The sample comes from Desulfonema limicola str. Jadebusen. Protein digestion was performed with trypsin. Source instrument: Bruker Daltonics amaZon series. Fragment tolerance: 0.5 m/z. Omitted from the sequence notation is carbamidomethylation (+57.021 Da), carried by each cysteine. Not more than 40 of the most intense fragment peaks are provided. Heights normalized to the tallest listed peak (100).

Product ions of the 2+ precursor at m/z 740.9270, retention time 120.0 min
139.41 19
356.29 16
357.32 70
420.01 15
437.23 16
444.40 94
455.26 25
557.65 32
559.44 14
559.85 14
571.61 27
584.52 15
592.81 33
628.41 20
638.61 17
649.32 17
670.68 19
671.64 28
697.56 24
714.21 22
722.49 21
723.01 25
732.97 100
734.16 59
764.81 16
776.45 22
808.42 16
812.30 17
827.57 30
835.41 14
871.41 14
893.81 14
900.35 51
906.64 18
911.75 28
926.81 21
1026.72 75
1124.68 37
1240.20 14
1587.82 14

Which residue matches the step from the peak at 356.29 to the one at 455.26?
Between the peaks lies a gap of 98.97, matching valine (V), for which the residue mass is 99.07.

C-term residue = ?
The residue is lysine (K).

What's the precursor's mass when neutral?
The calculation (m/z − 1.00728) × 2 returns 1479.839 Da.

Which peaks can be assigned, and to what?
| m/z | ion |
|---|---|
| 444.40 | y4 |
| 1026.72 | y9 |
| 357.32 | y3 |
| 1124.68 | b11 |
| 557.65 | y5 |
| 911.75 | y8 |
| 455.26 | b5 |
| 697.56 | y13 2+ |
| 670.68 | y6 |
| 906.64 | b9-H2O |
| 649.32 | y12 2+ |
| 437.23 | b5-H2O |
| 356.29 | b4 |

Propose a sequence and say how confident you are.
1. SPGNVDQIILSPIK	very high, 99%

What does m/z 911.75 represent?
m/z 911.75 is labelled y8, which refers to the last 8 residues (QIILSPIK), charge 1+.

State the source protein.
Extracellular solute-binding protein, family 5 (dnl_63590, A0A975BEN9), residues 223 to 236.

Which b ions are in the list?
b4, b5 and b11.